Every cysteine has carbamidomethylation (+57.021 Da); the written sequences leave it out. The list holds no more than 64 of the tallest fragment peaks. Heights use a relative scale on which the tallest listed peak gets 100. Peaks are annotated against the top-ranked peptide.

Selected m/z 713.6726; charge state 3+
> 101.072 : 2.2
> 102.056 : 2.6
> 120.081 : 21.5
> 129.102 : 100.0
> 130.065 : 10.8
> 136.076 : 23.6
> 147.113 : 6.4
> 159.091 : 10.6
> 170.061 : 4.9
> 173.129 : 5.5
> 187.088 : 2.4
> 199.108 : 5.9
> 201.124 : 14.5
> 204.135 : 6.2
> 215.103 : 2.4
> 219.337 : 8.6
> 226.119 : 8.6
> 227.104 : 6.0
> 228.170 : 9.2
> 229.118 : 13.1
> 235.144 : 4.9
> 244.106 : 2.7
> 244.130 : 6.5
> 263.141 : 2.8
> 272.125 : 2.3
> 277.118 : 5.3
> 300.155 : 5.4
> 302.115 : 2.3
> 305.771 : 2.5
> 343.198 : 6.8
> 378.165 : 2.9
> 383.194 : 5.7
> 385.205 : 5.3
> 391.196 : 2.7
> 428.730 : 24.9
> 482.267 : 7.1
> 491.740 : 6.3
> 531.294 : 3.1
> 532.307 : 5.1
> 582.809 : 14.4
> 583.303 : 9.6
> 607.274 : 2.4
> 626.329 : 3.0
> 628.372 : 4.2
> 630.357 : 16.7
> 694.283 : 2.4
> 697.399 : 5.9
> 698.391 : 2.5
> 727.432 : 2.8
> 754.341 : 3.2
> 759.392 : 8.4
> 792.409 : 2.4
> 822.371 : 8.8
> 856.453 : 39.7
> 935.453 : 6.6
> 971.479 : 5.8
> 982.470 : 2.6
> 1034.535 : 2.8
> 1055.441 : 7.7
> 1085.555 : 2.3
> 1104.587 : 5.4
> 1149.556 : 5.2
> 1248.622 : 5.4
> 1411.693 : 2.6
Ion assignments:
| m/z | ion |
|---|---|
| 102.056 | imm E |
| 120.081 | imm F |
| 159.091 | imm W |
| 226.119 | b2-H2O |
| 227.104 | b2-NH3 |
| 244.130 | b2 |
| 391.196 | b3 |
| 428.730 | y8²⁺ |
| 531.294 | y5 |
| 607.274 | b5 |
| 630.357 | y6 |
| 754.341 | b6 |
| 759.392 | y7 |
| 856.453 | y8 |
| 971.479 | y9 |
| 1055.441 | b8 |
Candidate peptides:
  DKFSEFWDLDPEVRPTSA	very strong, 99%
Mods: none
Monoisotopic mass: 2137.9956 Da
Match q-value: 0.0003
Protein: Apolipoprotein C-III (APOC3, P02656)
Location: 79-96
Taxon: Homo sapiens
Neutral mass: 2137.996 Da
Termini: one end was not made by the enzyme
Order not shown by the fragments: D1-K2, S4-E5, W7-D8, R14-A18

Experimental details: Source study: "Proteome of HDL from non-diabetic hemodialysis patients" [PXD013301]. The sample under study is from Homo sapiens. The sample: material: HDL from plasma; clinical group: healthy control (potential kidney donor). Proteins were digested with trypsin. What were the spectra measured on? Q Exactive.